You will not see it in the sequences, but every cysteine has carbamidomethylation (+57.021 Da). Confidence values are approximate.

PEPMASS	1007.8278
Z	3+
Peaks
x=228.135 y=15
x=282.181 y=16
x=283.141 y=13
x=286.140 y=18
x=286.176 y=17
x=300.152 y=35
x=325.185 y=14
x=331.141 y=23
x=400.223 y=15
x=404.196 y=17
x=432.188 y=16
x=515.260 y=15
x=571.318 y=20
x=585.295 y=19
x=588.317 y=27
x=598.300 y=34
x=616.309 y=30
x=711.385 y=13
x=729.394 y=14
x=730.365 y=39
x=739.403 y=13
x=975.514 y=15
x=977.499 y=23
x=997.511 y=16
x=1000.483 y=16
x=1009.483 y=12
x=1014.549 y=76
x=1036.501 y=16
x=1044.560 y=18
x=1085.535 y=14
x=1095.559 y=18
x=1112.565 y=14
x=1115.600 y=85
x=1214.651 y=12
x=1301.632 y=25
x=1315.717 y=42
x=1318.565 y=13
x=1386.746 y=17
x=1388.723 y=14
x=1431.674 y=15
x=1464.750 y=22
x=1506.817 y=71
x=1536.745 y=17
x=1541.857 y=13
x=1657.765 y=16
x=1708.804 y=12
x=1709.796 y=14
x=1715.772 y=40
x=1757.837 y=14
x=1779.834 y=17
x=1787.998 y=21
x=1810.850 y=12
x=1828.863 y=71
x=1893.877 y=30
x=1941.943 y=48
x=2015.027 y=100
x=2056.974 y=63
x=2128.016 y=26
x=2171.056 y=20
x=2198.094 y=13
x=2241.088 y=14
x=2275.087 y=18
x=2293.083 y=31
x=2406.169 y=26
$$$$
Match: LATSGWIGGSVVNAGDGTHEHPTQALLDAF, probability 90%
Elemental formula: C133H201N37O44 | Theoretical neutral mass: 3020.4628 Da | Error: -0.4 ppm | Share of listed intensity explained: 22% | Bond coverage: 9 of 29 | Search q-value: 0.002 | Source protein: Aspartate carbamoyltransferase (pyrB, A0ABY3ZA94) | Location: 115-144 | Protein's organism: Streptomyces rimosus | Measured neutral mass: 3020.462 Da | Order not fixed by the main ion series: L1-T3, S4-W6, G8-V12, G15-D16, G17-E20, P22-F30
What each peak is:
286.176	b3+
588.317	a6+
598.300	b6-H2O+
616.309	b6+
711.385	b7-H2O+
729.394	b7+
975.514	y9+
1095.559	y10-NH3+
1112.565	y10+
1536.745	y14+
1708.804	y16+
1709.796	y16+ isotope
1779.834	y17+
1893.877	y18+
2275.087	y23-H2O+
2293.083	y23+
2406.169	y24+

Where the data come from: Taxon: Streptomyces rimosus subsp. rimosus. Recorded for this sample: material: cells. Proteins were proteolysed with trypsin. The mass spectrometer was Q Exactive HF. The peak lists were processed by MaxQuant, which moves fragments of known charge to their 1+ m/z.